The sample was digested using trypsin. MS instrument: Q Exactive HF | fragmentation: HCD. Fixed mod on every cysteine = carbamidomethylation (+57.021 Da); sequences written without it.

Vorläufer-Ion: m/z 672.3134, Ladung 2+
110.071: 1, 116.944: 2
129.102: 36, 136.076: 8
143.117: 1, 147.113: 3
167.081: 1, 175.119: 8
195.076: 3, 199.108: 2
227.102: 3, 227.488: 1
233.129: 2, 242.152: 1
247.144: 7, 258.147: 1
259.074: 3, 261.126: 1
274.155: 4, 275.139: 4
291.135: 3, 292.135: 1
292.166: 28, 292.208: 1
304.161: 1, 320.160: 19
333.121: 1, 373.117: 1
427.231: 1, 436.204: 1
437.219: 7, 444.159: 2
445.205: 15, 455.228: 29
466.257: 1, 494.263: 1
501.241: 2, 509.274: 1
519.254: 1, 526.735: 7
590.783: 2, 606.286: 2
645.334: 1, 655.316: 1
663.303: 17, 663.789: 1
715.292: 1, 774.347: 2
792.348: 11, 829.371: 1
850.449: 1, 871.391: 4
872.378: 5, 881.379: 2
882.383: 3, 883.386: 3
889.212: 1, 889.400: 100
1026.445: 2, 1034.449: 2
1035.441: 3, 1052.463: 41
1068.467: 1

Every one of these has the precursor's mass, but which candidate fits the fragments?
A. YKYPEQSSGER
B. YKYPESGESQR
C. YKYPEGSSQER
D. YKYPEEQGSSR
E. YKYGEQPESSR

Candidate C. A count of matched b and y ions gives 11 for A, 11 for B, 13 for C, 10 for D and 8 for E.

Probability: 99%
Assigned peaks: 889.400 (y8); 1052.463 (y9); 455.228 (b3); 292.166 (b2); 663.303 (y6); 445.205 (y8++); 792.348 (y7); 175.119 (y1); 136.076 (Imm-Y); 526.735 (y9++); 437.219 (b3-H2O); 872.378 (y8-NH3); 871.391 (y8-H2O); 275.139 (b2-NH3); 274.155 (b2-H2O); 227.102 (PE internal); 1035.441 (y9-NH3); 501.241 (y4-H2O); 1034.449 (y9-H2O); 590.783 (y10++); 606.286 (y5); 199.108 (PE-CO internal); 304.161 (y2); 427.231 (a3); 519.254 (y4)